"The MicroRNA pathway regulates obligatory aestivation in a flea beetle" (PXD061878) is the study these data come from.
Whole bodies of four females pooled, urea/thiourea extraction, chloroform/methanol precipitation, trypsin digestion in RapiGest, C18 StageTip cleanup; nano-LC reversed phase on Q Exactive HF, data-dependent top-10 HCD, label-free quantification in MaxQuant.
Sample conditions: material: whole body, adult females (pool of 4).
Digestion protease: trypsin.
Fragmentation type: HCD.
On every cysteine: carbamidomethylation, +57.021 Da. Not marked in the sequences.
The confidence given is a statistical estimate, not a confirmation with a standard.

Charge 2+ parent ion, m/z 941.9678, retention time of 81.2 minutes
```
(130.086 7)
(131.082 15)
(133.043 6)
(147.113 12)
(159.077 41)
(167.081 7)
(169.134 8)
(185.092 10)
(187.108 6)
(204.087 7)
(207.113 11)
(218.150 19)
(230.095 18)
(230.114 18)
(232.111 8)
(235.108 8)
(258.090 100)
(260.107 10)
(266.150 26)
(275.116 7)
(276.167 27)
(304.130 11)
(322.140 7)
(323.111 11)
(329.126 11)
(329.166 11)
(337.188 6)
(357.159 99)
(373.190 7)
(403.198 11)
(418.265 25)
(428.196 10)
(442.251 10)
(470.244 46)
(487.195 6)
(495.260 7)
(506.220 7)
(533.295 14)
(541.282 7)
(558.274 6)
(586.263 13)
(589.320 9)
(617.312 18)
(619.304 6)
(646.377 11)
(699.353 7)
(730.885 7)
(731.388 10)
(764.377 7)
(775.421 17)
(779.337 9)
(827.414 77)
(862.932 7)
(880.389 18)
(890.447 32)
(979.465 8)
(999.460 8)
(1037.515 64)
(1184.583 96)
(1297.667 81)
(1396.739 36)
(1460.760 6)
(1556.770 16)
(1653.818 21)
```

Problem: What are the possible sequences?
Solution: SAAPCVLFFDELDSIAK
Conf.: very high
Alternatives: none

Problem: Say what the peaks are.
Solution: [(130.086, "y1-NH3+"), (131.082, "a2+"), (133.043, "C(cam) immonium"), (147.113, "y1+"), (159.077, "b2+"), (218.150, "y2+"), (230.095, "internal-PC-CO"), (230.114, "b3+"), (232.111, "internal-CV-CO"), (258.090, "internal-PC"), (260.107, "internal-CV"), (329.126, "internal-APC"), (357.159, "internal-PCV"), (373.190, "internal-CVL"), (418.265, "y4+"), (428.196, "internal-APCV"), (470.244, "internal-PCVL"), (487.195, "b5+"), (533.295, "y5+"), (558.274, "a6+"), (586.263, "b6+"), (617.312, "internal-PCVLF"), (646.377, "y6+"), (699.353, "b7+"), (764.377, "internal-PCVLFF"), (775.421, "y7+"), (827.414, "y14++"), (862.932, "y15++"), (890.447, "y8+"), (1037.515, "y9+"), (1184.583, "y10+"), (1297.667, "y11+"), (1396.739, "y12+"), (1556.770, "y13+"), (1653.818, "y14+")]

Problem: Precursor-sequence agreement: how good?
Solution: Compared with the calculated m/z (941.9664), the error amounts to +1.5 ppm.

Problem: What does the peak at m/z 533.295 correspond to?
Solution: The peak at m/z 533.295 is y5+: the last 5 residues (DSIAK), charge 1+.